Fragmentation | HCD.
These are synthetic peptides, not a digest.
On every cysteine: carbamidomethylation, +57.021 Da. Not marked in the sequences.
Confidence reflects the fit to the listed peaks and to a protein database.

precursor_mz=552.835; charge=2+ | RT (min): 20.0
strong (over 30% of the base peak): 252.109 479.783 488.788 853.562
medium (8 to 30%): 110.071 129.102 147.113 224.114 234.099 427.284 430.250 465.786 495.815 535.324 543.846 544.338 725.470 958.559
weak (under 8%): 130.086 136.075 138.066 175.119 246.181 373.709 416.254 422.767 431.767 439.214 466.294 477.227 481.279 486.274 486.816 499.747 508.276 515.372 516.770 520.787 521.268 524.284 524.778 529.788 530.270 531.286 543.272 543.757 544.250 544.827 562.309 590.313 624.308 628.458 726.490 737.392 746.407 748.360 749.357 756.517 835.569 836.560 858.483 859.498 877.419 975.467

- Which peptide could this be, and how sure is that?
  - GGHPQLRLVK - 99%

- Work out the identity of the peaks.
  110.071 [imm(H)]; 129.102 [y1-H2O]; 130.086 [y1-NH3]; 147.113 [y1]; 224.114 [a3]; 234.099 [b3-H2O]; 246.181 [y2]; 252.109 [b3]; 373.709 [b7²⁺]; 427.284 [y7²⁺]; 430.250 [b8²⁺]; 477.227 [b5]; 479.783 [b9²⁺]; 495.815 [y8²⁺]; 515.372 [y4]; 562.309 [a6]; 590.313 [b6]; 628.458 [y5]; 746.407 [b7]; 756.517 [y6]; 853.562 [y7]; 859.498 [b8]; 958.559 [b9]